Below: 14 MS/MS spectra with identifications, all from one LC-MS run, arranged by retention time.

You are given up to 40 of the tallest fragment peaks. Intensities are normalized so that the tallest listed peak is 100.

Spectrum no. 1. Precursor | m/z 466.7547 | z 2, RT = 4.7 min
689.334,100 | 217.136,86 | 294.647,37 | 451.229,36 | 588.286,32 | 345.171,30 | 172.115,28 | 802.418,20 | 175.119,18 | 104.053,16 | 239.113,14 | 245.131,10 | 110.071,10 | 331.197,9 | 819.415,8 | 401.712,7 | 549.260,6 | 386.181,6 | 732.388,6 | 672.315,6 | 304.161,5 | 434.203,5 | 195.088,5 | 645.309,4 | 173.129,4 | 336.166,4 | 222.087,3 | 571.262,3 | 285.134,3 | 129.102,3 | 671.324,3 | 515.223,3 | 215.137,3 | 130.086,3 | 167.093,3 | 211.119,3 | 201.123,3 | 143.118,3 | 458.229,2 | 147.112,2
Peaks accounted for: 147.112: y(1) +K, 331.197: y(3) +PS, 732.388: y(7), 819.415: y(8) +S, 201.123: b(2) +LS, 129.102: y(1)-H2O, 130.086: y(1)-NH3, 173.129: a(2)
Putative peptide: LSSSLNPSK
Match confidence: strong, 90%
Precursor mass error: -2.8 ppm
Matched intensity: 7%
Bonds covered: 4 of 8
Measured neutral mass: 931.495 Da
Order not shown by the fragments: S3-N6, P7-S8

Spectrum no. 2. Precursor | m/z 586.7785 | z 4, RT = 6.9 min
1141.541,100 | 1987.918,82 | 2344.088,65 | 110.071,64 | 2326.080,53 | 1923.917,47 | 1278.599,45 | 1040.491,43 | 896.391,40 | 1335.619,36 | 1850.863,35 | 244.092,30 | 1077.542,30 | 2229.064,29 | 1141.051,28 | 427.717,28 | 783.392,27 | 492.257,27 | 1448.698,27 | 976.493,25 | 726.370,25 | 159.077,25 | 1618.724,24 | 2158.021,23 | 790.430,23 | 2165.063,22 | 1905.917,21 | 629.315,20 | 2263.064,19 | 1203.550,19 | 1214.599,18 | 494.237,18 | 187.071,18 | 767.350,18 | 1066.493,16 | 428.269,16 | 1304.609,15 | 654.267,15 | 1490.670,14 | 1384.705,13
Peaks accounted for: 492.257: y(4), 629.315: y(5) +H, 726.370: y(6) +P, 783.392: y(7) +G, 427.717: y(8)++ +A, 1040.491: y(10) +GE, 1141.541: y(11) +T, 1278.599: y(12) +H, 1335.619: y(13) +G, 1448.698: y(14) +L, 1850.863: y(17) +C[Carbamidomethyl]LE, 1987.918: y(18) +H, 2158.021: y(20) +GL, 2229.064: y(21) +A, 187.071: b(2) +DA, 244.092: b(3) +G, 494.237: b(5) +LH, 654.267: b(6) +C[Carbamidomethyl], 767.350: b(7) +L, 896.391: b(8) +E, 1066.493: b(10) +LG, 1203.550: b(11) +H, 1304.609: b(12) +T, 1490.670: b(14) +GE, 1618.724: b(16) +AG, 790.430: y(8)-CH4SO, 976.493: y(10)-CH4SO, 1077.542: y(11)-CH4SO, 1214.599: y(12)-CH4SO, 1384.705: y(14)-CH4SO, 1923.917: y(18)-CH4SO, 2165.063: y(21)-CH4SO, 159.077: a(2), 2344.088: precursor, 110.071: immonium H
Putative peptide: DAGLHC[Carbamidomethyl]LELGHTGEAGPHAM[Oxidation]VR
Match confidence: very strong, 99%
Precursor mass error: +0.0 ppm
Matched intensity: 89%
Bonds covered: 17 of 21
Measured neutral mass: 2343.085 Da
Order not shown by the fragments: G13-E14, A19-R22

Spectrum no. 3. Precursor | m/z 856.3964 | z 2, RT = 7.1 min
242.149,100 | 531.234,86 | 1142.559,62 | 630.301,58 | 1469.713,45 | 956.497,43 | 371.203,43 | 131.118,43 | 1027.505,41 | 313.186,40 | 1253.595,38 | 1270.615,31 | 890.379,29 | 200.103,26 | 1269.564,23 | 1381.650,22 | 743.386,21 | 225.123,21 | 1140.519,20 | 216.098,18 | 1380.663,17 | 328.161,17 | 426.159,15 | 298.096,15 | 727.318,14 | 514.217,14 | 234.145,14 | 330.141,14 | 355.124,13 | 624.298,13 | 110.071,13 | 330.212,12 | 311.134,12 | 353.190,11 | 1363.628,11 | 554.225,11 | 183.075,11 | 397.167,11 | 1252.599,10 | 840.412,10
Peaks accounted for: 727.318: y(6), 890.379: y(7) +Y, 514.217: y(8)++ +H, 1140.519: y(9) +L, 1269.564: y(10) +E, 216.098: b(2) +TN, 330.141: b(3) +N, 110.071: immonium H
Putative peptide: TNNIELHYC[Carbamidomethyl]TGAYR
Match confidence: strong, 90%
Precursor mass error: -0.1 ppm
Matched intensity: 14%
Bonds covered: 7 of 13
Measured neutral mass: 1710.778 Da
Order not shown by the fragments: T1-N2, C9-R14

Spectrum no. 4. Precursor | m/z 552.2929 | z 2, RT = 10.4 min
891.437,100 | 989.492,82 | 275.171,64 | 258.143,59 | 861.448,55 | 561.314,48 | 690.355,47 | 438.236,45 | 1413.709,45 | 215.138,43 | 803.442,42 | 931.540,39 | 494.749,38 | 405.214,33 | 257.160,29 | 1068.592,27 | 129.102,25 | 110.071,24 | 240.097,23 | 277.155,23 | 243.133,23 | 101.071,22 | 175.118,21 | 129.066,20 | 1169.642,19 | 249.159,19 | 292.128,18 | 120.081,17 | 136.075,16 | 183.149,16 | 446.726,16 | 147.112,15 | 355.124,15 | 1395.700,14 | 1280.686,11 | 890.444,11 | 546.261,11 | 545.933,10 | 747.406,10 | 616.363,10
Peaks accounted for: 147.112: y(1) +K, 616.363: y(5), 747.406: y(6) +M, 861.448: y(7) +N, 243.133: b(2) +LE, 129.102: y(1)-H2O, 215.138: a(2)
Putative peptide: LENMENLLK
Match confidence: strong, 90%
Precursor mass error: +1.8 ppm
Matched intensity: 15%
Bonds covered: 4 of 8
Measured neutral mass: 1102.571 Da
Order not shown by the fragments: L1-E2, E5-L8

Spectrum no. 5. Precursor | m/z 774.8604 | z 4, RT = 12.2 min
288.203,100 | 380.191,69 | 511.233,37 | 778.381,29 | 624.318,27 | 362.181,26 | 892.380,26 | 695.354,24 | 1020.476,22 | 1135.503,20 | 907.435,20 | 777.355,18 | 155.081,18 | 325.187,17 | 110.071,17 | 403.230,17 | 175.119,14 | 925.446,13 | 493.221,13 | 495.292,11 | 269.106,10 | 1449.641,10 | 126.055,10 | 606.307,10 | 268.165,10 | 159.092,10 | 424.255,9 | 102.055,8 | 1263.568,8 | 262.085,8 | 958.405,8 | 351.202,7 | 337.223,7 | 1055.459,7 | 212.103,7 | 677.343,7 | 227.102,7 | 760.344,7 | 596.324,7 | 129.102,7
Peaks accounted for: 175.119: y(1) +R, 288.203: y(2) +L, 403.230: y(3) +D, 777.355: y(6) +QMD, 892.380: y(7) +D, 1020.476: y(8) +K, 1135.503: y(9) +D, 1263.568: y(10) +Q, 1449.641: y(11) +W, 380.191: b(3) +ELH, 511.233: b(4) +M, 624.318: b(5) +L, 695.354: b(6) +A, 925.446: b(8) +TE, 362.181: b(3)-H2O, 493.221: b(4)-H2O, 606.307: b(5)-H2O, 677.343: b(6)-H2O, 907.435: b(8)-H2O, 102.055: a(1), 596.324: a(5), 155.081: internal-PG, 227.102: internal-EP, 262.085: internal-TC[Carbamidomethyl], 268.165: internal-PGI, 269.106: internal-HM, 110.071: immonium H, 159.092: immonium W
Putative peptide: ELHMLATEPPPGITC[Carbamidomethyl]WQDKDQMDDLR
Match confidence: very strong, 99%
Precursor mass error: -0.8 ppm
Matched intensity: 82%
Bonds covered: 14 of 25
Measured neutral mass: 3095.412 Da
Order not shown by the fragments: E1-H3, T7-E8, P9-C15, Q21-D23

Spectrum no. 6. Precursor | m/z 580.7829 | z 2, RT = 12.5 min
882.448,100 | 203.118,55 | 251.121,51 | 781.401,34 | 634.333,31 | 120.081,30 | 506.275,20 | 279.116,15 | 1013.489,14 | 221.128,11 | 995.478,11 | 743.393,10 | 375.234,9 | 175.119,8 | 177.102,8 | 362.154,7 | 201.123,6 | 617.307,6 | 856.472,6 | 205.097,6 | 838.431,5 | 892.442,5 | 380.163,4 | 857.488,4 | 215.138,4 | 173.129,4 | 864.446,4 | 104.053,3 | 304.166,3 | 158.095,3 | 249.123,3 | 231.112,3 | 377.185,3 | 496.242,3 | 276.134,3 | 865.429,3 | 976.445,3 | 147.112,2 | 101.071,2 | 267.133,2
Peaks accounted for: 175.119: y(1) +R, 375.234: y(3) +SL, 506.275: y(4) +M, 634.333: y(5) +Q, 781.401: y(6) +F, 882.448: y(7) +T, 1013.489: y(8) +M, 279.116: b(2) +FM, 380.163: b(3) +T, 617.307: y(5)-NH3, 864.446: y(7)-H2O, 865.429: y(7)-NH3, 995.478: y(8)-H2O, 362.154: b(3)-H2O, 251.121: a(2), 173.129: internal-SL-CO, 201.123: internal-SL, 221.128: internal-TF-CO, 231.112: internal-TF-H2O, 249.123: internal-TF, 276.134: internal-FQ, 101.071: immonium Q, 104.053: immonium M, 120.081: immonium F
Putative peptide: FMTFQMSLR
Match confidence: very strong, 99%
Precursor mass error: -0.5 ppm
Matched intensity: 76%
Bonds covered: 7 of 8
Measured neutral mass: 1159.551 Da
Order not shown by the fragments: S7-L8

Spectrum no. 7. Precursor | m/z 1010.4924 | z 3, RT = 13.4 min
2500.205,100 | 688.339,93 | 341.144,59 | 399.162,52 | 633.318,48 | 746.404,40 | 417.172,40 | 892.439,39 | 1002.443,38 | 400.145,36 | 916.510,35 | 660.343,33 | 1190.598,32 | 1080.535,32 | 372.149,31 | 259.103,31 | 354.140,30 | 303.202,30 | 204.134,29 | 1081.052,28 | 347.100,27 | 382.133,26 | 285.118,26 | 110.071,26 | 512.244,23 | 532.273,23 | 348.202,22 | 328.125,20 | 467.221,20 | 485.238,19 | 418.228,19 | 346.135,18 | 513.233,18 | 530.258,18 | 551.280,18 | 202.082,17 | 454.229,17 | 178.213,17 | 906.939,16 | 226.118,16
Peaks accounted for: 204.134: y(2) +GK, 303.202: y(3) +V, 418.228: y(4) +D, 532.273: y(5) +N, 633.318: y(6) +T, 746.404: y(7) +L, 916.510: y(9) +GI, 906.939: y(17)++, 2500.205: y(23), 259.103: b(3) +SGN, 346.135: b(4) +S, 417.172: b(5) +A, 530.258: b(6) +L, 1080.535: b(11), 328.125: b(4)-H2O, 399.162: b(5)-H2O, 400.145: b(5)-NH3, 512.244: b(6)-H2O, 513.233: b(6)-NH3, 202.082: internal-NS, 226.118: internal-PQ, 341.144: internal-PQD, 348.202: internal-PLH, 454.229: internal-LPQD, 551.280: internal-PQDPL, 688.339: internal-PQDPLH, 110.071: immonium H
Putative peptide: SGNSALPQDPLHPGC[Carbamidomethyl]PENLEGILTNDVGK
Match confidence: strong, 90%
Precursor mass error: -0.2 ppm
Matched intensity: 71%
Bonds covered: 13 of 28
Measured neutral mass: 3028.455 Da
Order not shown by the fragments: S1-N3, P7-L11, P13-E20, G21-I22, G28-K29

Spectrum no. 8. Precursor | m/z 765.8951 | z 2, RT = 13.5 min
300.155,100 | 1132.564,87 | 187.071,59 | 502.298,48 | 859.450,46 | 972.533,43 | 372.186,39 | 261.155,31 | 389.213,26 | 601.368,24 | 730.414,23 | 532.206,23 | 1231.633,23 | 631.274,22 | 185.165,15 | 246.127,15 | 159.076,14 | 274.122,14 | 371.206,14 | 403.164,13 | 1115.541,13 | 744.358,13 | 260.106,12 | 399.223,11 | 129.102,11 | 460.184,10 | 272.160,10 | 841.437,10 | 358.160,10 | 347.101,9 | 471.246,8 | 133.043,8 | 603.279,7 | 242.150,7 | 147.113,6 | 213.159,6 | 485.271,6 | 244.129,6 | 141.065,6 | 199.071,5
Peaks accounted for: 147.113: y(1) +K, 261.155: y(2) +N, 389.213: y(3) +Q, 502.298: y(4) +L, 601.368: y(5) +V, 730.414: y(6) +E, 859.450: y(7) +E, 972.533: y(8) +L, 1132.564: y(9) +C[Carbamidomethyl], 1231.633: y(10) +V, 187.071: b(2) +GE, 300.155: b(3) +L, 399.223: b(4) +V, 129.102: y(1)-H2O, 244.129: y(2)-NH3, 371.206: y(3)-H2O, 372.186: y(3)-NH3, 485.271: y(4)-NH3, 841.437: y(7)-H2O, 1115.541: y(9)-NH3, 159.076: a(2), 272.160: a(3), 185.165: internal-LV-CO, 213.159: internal-LV, 242.150: internal-LQ, 246.127: internal-C[Carbamidomethyl]L-CO, 260.106: internal-VC[Carbamidomethyl], 274.122: internal-C[Carbamidomethyl]L, 358.160: internal-EEV, 403.164: internal-C[Carbamidomethyl]LE, 471.246: internal-LEEV, 532.206: internal-C[Carbamidomethyl]LEE, 133.043: immonium C(cam)
Putative peptide: GELVC[Carbamidomethyl]LEEVLQNK
Match confidence: very strong, 99%
Precursor mass error: -0.2 ppm
Matched intensity: 92%
Bonds covered: 11 of 12
Measured neutral mass: 1529.776 Da
Order not shown by the fragments: G1-E2

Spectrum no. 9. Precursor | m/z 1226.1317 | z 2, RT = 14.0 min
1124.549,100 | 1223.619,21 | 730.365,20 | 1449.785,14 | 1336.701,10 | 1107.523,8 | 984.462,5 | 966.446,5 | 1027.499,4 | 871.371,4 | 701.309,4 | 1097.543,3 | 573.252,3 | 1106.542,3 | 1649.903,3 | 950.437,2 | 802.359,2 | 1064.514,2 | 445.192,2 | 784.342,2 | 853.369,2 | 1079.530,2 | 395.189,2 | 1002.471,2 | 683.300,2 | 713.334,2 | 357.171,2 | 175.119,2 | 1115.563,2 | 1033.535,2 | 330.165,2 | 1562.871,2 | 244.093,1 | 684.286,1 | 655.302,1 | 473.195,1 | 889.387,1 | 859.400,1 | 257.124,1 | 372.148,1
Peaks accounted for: 175.119: y(1) +R, 730.365: y(7), 859.400: y(8) +E, 1027.499: y(10) +PA, 1124.549: y(11) +P, 1223.619: y(12) +V, 1336.701: y(13) +I, 1449.785: y(14) +L, 1562.871: y(15) +I, 1649.903: y(16) +S, 330.165: b(3) +TDL, 445.192: b(4) +D, 573.252: b(5) +Q, 701.309: b(6) +Q, 802.359: b(7) +T, 889.387: b(8) +S, 1002.471: b(9) +I, 1115.563: b(10) +L, 713.334: y(7)-NH3, 1106.542: y(11)-H2O, 1107.523: y(11)-NH3, 683.300: b(6)-H2O, 684.286: b(6)-NH3, 784.342: b(7)-H2O, 871.371: b(8)-H2O, 984.462: b(9)-H2O, 1097.543: b(10)-H2O, 244.093: internal-DQ, 257.124: internal-QQ, 372.148: internal-DQQ, 395.189: internal-PPAE, 473.195: internal-DQQT
Putative peptide: TDLDQQTSILIVPPAEPGAC[Carbamidomethyl]AVR
Match confidence: very strong, 99%
Precursor mass error: +0.5 ppm
Matched intensity: 92%
Bonds covered: 14 of 22
Measured neutral mass: 2450.249 Da
Order not shown by the fragments: T1-L3, P14-A15, P17-V22

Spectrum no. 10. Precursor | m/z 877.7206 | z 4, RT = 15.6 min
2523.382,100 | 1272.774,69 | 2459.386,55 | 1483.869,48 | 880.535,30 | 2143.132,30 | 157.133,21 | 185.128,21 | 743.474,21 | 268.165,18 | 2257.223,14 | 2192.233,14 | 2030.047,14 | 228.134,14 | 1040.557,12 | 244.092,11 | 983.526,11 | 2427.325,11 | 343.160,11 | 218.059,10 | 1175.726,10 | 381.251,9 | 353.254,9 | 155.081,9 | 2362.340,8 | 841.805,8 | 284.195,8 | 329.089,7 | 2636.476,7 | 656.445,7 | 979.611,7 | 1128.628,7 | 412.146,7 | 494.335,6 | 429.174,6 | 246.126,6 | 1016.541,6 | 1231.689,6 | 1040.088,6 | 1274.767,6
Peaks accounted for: 656.445: y(6), 743.474: y(7) +S, 880.535: y(8) +H, 979.611: y(9) +V, 1175.726: y(11) +PV, 1272.774: y(12) +P, 1483.869: y(14) +PN, 2030.047: y(18), 2143.132: y(19) +L, 1128.628: y(20)++ +I, 2523.382: y(23) +PGL, 841.805: y(23)+++, 2636.476: y(24) +L, 185.128: b(2) +AI, 284.195: b(3) +V, 2192.233: y(20)-CH4SO, 2362.340: y(22)-CH4SO, 2459.386: y(23)-CH4SO, 157.133: a(2), 155.081: internal-PG, 218.059: internal-GC[Carbamidomethyl], 228.134: internal-VQ, 244.092: internal-QD, 268.165: internal-LPG, 343.160: internal-VQD, 381.251: internal-LPGL, 429.174: internal-QDQG, 494.335: internal-PGLIL
Putative peptide: AIVQDQGC[Carbamidomethyl]LPGLILFM[Oxidation]DHPNPPVVHSALLALR
Match confidence: strong, 90%
Precursor mass error: +0.1 ppm
Matched intensity: 85%
Bonds covered: 14 of 31
Measured neutral mass: 3506.853 Da
Order not shown by the fragments: A1-I2, Q4-C8, P10-L12, F15-H18, P19-N20, P22-V23, A27-R32

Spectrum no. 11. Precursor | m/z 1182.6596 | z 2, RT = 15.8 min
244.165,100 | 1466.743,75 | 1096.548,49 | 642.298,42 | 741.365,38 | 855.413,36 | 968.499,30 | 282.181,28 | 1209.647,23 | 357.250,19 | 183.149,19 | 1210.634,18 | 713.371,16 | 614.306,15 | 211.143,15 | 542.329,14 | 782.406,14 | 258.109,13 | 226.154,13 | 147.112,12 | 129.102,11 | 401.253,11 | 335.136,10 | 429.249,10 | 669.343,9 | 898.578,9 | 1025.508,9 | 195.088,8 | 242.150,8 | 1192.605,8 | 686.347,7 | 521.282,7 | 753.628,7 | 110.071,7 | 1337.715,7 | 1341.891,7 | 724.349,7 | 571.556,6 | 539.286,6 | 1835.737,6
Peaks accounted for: 147.112: y(1) +K, 244.165: y(2) +P, 357.250: y(3) +L, 898.578: y(8), 335.136: b(3) +YGN, 642.298: b(6) +LGH, 741.365: b(7) +V, 855.413: b(8) +N, 968.499: b(9) +I, 1025.508: b(10) +G, 1096.548: b(11) +A, 1209.647: b(12) +I, 1337.715: b(13) +Q, 669.343: b(13)++, 1466.743: b(14) +E, 782.406: b(15)++ +P, 129.102: y(1)-H2O, 226.154: y(2)-H2O, 724.349: b(7)-NH3, 1192.605: b(12)-NH3, 614.306: a(6), 713.371: a(7), 183.149: internal-PL-CO, 195.088: internal-GH, 211.143: internal-PL, 242.150: internal-IQ, 258.109: internal-QE, 282.181: internal-PLA, 429.249: internal-PLAF, 110.071: immonium H
Putative peptide: YGNLGHVNIGAIQEPLAFILPK
Match confidence: very strong, 99%
Precursor mass error: +1.9 ppm
Matched intensity: 88%
Bonds covered: 14 of 21
Measured neutral mass: 2363.305 Da
Order not shown by the fragments: Y1-N3, L4-H6, L16-I19

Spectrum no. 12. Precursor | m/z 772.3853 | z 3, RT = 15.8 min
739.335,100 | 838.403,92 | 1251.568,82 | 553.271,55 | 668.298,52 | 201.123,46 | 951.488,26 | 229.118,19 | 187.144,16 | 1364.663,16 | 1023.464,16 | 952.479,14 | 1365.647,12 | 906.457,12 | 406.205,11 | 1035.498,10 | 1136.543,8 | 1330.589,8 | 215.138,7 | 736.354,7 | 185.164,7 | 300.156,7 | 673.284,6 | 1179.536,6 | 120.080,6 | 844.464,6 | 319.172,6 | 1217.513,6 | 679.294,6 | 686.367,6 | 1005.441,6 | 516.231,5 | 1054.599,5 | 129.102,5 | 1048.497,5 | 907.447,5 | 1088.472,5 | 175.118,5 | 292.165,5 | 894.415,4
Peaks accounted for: 175.118: y(1) +R, 319.172: y(3) +SG, 406.205: y(4) +S, 553.271: y(5) +F, 668.298: y(6) +D, 739.335: y(7) +A, 838.403: y(8) +V, 951.488: y(9) +I, 229.118: b(2) +DI, 300.156: b(3) +A, 516.231: b(5) +DT, 679.294: b(6) +Y, 906.457: b(8) +KV, 1035.498: b(9) +E, 1136.543: b(10) +T, 1251.568: b(11) +D, 1364.663: b(12) +I, 201.123: a(2), 292.165: internal-YK, 120.080: immonium F
Putative peptide: DIADTYKVETDIIVADFSSGR
Match confidence: very strong, 99%
Precursor mass error: +0.5 ppm
Matched intensity: 79%
Bonds covered: 16 of 20
Measured neutral mass: 2314.134 Da
Order not shown by the fragments: D1-I2, D4-T5, K7-V8, S19-G20

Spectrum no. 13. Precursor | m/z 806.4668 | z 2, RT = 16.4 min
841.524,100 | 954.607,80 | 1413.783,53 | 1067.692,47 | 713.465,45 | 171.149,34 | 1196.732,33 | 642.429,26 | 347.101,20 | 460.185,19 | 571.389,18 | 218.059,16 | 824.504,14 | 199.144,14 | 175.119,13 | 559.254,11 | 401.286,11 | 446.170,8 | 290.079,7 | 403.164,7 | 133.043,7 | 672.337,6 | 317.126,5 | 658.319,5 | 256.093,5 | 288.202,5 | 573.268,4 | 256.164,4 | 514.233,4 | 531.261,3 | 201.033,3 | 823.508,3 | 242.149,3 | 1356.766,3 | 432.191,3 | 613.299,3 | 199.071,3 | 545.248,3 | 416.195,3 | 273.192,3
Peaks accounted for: 175.119: y(1) +R, 288.202: y(2) +L, 401.286: y(3) +L, 571.389: y(5) +GI, 642.429: y(6) +A, 713.465: y(7) +A, 841.524: y(8) +Q, 954.607: y(9) +I, 1067.692: y(10) +L, 1196.732: y(11) +E, 1356.766: y(12) +C[Carbamidomethyl], 1413.783: y(13) +G, 199.144: b(2) +VV, 256.164: b(3) +G, 416.195: b(4) +C[Carbamidomethyl], 658.319: b(6) +EL, 824.504: y(8)-NH3, 171.149: a(2), 218.059: internal-GC[Carbamidomethyl], 242.149: internal-IQ, 290.079: internal-C[Carbamidomethyl]E, 317.126: internal-VGC[Carbamidomethyl], 347.101: internal-GC[Carbamidomethyl]E, 403.164: internal-C[Carbamidomethyl]EL, 446.170: internal-VGC[Carbamidomethyl]E, 460.185: internal-GC[Carbamidomethyl]EL, 133.043: immonium C(cam)
Putative peptide: VVGC[Carbamidomethyl]ELIQAAGILLR
Match confidence: very strong, 99%
Precursor mass error: +0.8 ppm
Matched intensity: 92%
Bonds covered: 12 of 14
Measured neutral mass: 1610.919 Da
Order not shown by the fragments: G11-I12

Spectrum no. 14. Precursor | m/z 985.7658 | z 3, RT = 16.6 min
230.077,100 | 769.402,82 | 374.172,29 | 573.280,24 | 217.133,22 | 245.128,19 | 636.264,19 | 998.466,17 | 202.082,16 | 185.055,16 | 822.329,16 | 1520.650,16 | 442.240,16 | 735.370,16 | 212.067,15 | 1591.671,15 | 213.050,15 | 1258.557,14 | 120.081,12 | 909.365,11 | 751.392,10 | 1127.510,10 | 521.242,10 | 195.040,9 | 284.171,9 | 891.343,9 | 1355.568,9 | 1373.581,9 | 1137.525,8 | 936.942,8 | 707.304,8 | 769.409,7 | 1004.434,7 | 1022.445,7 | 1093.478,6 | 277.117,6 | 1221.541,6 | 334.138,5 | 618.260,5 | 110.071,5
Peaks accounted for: 284.171: y(2) +HK, 442.240: y(4) +GT, 573.280: y(5) +M, 769.402: y(7) +PV, 998.466: y(9) +ND, 1127.510: y(10) +E, 1258.557: y(11) +M, 1373.581: y(12) +D, 1520.650: y(13) +F, 1591.671: y(14) +A, 230.077: b(2) +DN, 751.392: y(7)-H2O, 1355.568: y(12)-H2O, 212.067: b(2)-H2O, 213.050: b(2)-NH3, 202.082: a(2), 217.133: internal-PF-CO, 245.128: internal-PF, 277.117: internal-FE, 334.138: internal-FDA, 374.172: internal-PFE, 521.242: internal-PFEF, 636.264: internal-PFEFD, 707.304: internal-PFEFDA, 110.071: immonium H, 120.081: immonium F
Putative peptide: DNIPFEFDADSLAFDMENDPVMGTHK
Match confidence: strong, 90%
Precursor mass error: +0.6 ppm
Matched intensity: 80%
Bonds covered: 11 of 25
Measured neutral mass: 2954.276 Da
Order not shown by the fragments: D1-N2, I3-L12, N18-D19, P20-V21, G23-T24, H25-K26

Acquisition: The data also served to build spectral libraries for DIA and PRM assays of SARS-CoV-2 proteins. Digested with trypsin. Run on Orbitrap Fusion Lumos.